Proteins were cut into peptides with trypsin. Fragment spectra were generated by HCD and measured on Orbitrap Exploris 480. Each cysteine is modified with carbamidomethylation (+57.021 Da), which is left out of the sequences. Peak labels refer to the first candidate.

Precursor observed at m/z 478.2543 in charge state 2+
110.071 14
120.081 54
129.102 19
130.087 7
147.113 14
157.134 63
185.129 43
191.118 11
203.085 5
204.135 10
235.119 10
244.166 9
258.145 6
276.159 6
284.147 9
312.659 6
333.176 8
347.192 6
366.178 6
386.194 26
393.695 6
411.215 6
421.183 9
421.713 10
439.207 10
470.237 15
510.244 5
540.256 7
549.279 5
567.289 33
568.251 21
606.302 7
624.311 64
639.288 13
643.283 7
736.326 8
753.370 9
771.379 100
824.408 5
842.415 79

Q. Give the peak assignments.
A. 147.113 = y1+, 204.135 = y2+, 333.176 = y3+, 470.237 = y4+, 567.289 = y5+, 284.147 = y5++, 624.311 = y6+, 312.659 = y6++, 771.379 = y7+, 386.194 = y7++, 842.415 = y8+, 421.713 = y8++, 185.129 = b2+, 129.102 = y1-H2O+, 130.087 = y1-NH3+, 549.279 = y5-H2O+, 606.302 = y6-H2O+, 753.370 = y7-H2O+, 824.408 = y8-H2O+, 157.134 = a2+, 235.119 = internal-PH, 421.183 = internal-GPHE, 439.207 = internal-FGPH, 110.071 = imm(H), 120.081 = imm(F)

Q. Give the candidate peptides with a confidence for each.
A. IAFGPHEGK (prob. 0.99)

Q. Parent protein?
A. Large ribosomal subunit protein eL14 (rpl14, Q6DRN7), residues 15 to 23.

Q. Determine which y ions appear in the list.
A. y1, y2, y3, y4, y5, y6, y7 and y8.